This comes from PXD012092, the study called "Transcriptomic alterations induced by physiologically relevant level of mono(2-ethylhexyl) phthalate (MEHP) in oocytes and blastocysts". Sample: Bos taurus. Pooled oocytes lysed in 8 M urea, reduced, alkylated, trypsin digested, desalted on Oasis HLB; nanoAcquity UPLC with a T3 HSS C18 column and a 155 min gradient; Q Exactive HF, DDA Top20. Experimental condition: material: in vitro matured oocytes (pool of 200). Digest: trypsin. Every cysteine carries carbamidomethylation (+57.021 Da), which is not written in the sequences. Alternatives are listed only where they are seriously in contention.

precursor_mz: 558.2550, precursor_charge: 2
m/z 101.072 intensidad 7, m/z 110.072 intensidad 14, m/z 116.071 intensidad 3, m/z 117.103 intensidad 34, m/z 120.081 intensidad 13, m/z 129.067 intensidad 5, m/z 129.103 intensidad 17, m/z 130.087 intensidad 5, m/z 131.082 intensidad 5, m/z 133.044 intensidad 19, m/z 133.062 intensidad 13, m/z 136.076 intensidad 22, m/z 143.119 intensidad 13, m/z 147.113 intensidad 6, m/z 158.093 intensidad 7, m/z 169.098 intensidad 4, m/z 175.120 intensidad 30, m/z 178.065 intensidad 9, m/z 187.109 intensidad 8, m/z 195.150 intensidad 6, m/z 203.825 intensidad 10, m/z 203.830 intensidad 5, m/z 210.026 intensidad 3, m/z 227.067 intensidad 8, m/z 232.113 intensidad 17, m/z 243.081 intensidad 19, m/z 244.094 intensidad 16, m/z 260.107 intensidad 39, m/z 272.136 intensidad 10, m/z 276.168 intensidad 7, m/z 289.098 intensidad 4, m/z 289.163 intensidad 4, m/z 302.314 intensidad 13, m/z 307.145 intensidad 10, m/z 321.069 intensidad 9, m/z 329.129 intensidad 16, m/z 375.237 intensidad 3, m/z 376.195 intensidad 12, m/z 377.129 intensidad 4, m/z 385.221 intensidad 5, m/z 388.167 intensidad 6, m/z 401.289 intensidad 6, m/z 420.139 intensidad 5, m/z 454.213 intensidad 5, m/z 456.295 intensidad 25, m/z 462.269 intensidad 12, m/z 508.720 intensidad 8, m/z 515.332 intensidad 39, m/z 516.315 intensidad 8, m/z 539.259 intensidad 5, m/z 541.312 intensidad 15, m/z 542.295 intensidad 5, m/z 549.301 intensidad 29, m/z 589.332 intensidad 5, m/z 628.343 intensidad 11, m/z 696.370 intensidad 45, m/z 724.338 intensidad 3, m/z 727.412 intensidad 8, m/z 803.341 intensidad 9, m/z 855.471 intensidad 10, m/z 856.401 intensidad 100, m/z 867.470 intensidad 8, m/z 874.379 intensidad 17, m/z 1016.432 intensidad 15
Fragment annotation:
175.12,y1 +R
276.17,y2 +T
375.24,y3 +V
462.27,y4 +S
549.30,y5 +S
696.37,y6 +F
856.40,y7 +C
1016.43,y8 +C
508.72,y8(2+)
260.11,b2 +VC
420.14,b3 +C
158.09,y1-17
232.11,a2
120.08,imm(F)
133.04,imm(C(cam))
Rank 1: VCCFSSVTR
Probability correct: 99%
Modified residues: only the fixed ones | Calculated mass: 1114.4900 Da | Intensity explained: 41% | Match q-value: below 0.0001 | Measured neutral mass: 1114.495 Da